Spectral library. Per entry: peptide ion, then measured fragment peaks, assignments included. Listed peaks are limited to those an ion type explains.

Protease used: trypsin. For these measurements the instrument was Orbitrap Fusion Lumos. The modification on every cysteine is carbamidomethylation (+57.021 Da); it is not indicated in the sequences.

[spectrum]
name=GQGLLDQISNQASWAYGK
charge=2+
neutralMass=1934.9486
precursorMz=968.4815
MZ | Relative intensity | label
--- | --- | ---
101.0708 | 79 | Q immonium
129.1021 | 158 | y(1)-H2O+
130.0862 | 71 | y(1)-NH3+
143.1177 | 125 | int GL-CO
147.1127 | 138 | y(1)+
159.0913 | 110 | W immonium
169.0606 | 196 | b(2)-NH3+
171.1125 | 136 | int GL
186.0872 | 466 | b(2)+
186.1232 | 100 | y(2)-H2O+
204.1339 | 596 | y(2)+
226.0819 | 195 | b(3)-NH3+
243.1084 | 999 | b(3)+
274.1173 | 70 | int SW
284.1964 | 96 | int GLL
299.1710 | 103 | int QGL
328.1971 | 371 | a(4)+
330.1391 | 91 | int SNQ
339.1664 | 138 | b(4)-NH3+
345.1548 | 143 | int ASW
356.1929 | 232 | b(4)+
357.1757 | 221 | int LDQ
367.1954 | 749 | y(3)+
399.2246 | 81 | int GLLD
401.1765 | 127 | int SNQA
416.1925 | 70 | int ASWA
438.2339 | 733 | y(4)+
441.2809 | 168 | a(5)+
452.2513 | 90 | b(5)-NH3+
469.2797 | 67 | b(5)+
566.2960 | 91 | b(6)-H2O+
584.3030 | 71 | b(6)+
624.3111 | 529 | y(5)+
694.3480 | 111 | b(7)-H2O+
695.3387 | 77 | b(7)-NH3+
711.3466 | 709 | y(6)+
782.3821 | 414 | y(7)+
893.4188 | 104 | y(8)-NH3+
910.4383 | 135 | y(8)+
1024.4832 | 229 | y(9)+
1094.4867 | 80 | y(10)-NH3+
1111.5140 | 908 | y(10)+
1224.6003 | 340 | y(11)+
1335.6340 | 152 | y(12)-NH3+
1352.6506 | 95 | y(12)+
1467.6838 | 304 | y(13)+
1580.7754 | 98 | y(14)+
Reliability: firm, 99%

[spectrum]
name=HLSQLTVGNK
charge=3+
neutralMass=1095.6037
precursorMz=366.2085
MZ | Relative intensity | label
--- | --- | ---
110.0711 | 601 | H immonium
129.1020 | 999 | y(1)-H2O+
130.0863 | 237 | y(1)-NH3+
147.1126 | 334 | y(1)+
223.1559 | 164 | a(2)+
244.1296 | 130 | y(2)-NH3+
251.1495 | 293 | b(2)+
261.1551 | 240 | y(2)+
290.1621 | 77 | b(5)++
318.1765 | 486 | y(3)+
400.2162 | 83 | y(4)-NH3+
417.2448 | 372 | y(4)+
466.2358 | 235 | b(4)+
518.2914 | 166 | y(5)+
551.3292 | 59 | a(5)+
579.3249 | 332 | b(5)+
Reliability: firm, 99%